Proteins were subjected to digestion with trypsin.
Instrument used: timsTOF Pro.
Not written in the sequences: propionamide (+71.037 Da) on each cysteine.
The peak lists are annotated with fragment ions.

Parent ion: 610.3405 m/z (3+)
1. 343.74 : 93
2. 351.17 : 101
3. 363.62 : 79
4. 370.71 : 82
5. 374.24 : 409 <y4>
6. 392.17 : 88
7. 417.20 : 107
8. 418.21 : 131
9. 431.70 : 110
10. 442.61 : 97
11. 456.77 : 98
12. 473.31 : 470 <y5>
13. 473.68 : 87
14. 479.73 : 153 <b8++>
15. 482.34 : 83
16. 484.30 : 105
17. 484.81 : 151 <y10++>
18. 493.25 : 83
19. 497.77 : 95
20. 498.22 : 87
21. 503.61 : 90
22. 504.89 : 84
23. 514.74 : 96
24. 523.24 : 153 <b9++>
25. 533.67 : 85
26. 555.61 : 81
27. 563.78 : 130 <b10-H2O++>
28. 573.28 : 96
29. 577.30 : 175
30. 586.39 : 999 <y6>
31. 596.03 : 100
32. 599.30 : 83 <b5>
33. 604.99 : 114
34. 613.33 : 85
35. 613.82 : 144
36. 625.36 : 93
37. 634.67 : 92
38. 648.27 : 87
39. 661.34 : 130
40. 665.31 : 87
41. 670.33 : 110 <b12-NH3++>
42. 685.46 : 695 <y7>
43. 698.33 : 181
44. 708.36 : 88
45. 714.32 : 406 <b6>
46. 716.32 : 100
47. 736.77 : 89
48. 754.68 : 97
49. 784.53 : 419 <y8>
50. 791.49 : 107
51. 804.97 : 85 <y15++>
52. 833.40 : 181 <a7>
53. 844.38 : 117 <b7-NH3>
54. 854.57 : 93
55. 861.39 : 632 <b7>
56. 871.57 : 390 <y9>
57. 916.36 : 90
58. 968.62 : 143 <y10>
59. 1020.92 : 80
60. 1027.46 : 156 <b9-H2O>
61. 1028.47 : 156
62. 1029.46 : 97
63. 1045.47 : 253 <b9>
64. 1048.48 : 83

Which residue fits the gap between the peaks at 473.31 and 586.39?
For a gap of 113.08, the match is leucine or isoleucine (L/I), with residue mass 113.08.

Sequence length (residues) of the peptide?
Residue count: 17.

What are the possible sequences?
  YGLHQDFPSVVLVGLGK, 99%